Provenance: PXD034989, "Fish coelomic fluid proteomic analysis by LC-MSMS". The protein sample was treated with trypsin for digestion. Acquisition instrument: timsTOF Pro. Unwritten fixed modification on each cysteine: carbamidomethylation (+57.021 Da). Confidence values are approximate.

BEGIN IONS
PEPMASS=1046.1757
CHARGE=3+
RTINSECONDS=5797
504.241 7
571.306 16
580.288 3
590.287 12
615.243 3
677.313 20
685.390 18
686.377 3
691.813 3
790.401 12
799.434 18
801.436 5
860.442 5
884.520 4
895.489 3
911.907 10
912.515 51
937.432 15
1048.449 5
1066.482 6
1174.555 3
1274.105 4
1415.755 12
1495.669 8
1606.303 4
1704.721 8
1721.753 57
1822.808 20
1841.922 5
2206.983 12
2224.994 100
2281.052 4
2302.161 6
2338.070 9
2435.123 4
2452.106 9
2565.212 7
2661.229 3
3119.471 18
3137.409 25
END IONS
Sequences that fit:
1) MVILDINLPTGFTPENSDLEM[Oxidation]LSNSVDR | 90%
Calculated monoisotopic mass: 3135.5104 Da | Mass error: -1.6 ppm | Intensity explained: 80% | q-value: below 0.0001
Peaks accounted for: 590.29 y5, 677.31 y6, 790.40 y7, 937.43 y8, 1066.48 y9, 1495.67 y13, 1721.75 y15, 1822.81 y16, 911.91 y16²⁺, 2224.99 y20, 2338.07 y21, 2452.11 y22, 2565.21 y23, 685.39 b6, 799.43 b7, 912.52 b8, 1415.76 b13, 2661.23 b24, 1704.72 y15-NH3, 2206.98 y20-H2O, 2435.12 y22-NH3, 1274.11 y23-H2O²⁺, 895.49 b8-NH3, 884.52 a8, 504.24 int. PTGFT